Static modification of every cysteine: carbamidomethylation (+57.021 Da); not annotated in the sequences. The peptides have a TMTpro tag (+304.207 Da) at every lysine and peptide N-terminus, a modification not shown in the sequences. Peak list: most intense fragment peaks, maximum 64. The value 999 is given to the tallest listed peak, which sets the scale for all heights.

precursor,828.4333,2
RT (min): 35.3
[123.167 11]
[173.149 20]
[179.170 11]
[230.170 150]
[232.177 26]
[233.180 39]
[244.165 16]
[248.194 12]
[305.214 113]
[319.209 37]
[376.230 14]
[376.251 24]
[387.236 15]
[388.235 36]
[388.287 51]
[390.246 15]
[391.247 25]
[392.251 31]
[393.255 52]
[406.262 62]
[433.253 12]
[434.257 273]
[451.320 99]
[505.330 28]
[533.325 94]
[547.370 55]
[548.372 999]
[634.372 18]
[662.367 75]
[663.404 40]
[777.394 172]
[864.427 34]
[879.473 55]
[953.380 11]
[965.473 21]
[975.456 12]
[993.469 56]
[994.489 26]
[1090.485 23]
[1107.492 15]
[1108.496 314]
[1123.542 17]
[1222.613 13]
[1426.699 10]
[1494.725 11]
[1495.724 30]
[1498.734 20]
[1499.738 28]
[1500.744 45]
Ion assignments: [(548.372, "y2"), (1108.496, "b7"), (434.257, "b1"), (777.394, "b4"), (305.214, "tag ion"), (451.320, "y1"), (533.325, "b2"), (662.367, "b3"), (406.262, "a1"), (993.469, "b6"), (879.473, "y5"), (663.404, "y3"), (864.427, "b5"), (505.330, "a2"), (1090.485, "b7-H2O"), (965.473, "a6"), (634.372, "a3"), (1123.542, "y7"), (1222.613, "y8"), (975.456, "b6-H2O")]
Best candidate: EVEN[Deamidated]SEDPK
Probability: 0.99
Chemical formula: C58[13C]14H116N12[15N]4O27
Theoretical neutral mass: 1654.8547 Da
Intensity explained: 75%
Protein's organism: Homo sapiens

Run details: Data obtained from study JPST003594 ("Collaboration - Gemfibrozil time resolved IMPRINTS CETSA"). The sample derives from Homo sapiens. Experimental condition: strain: PC3; fraction: 18. Enzyme: trypsin. The mass spectrometer used was Q Exactive, with HCD as the fragmentation method.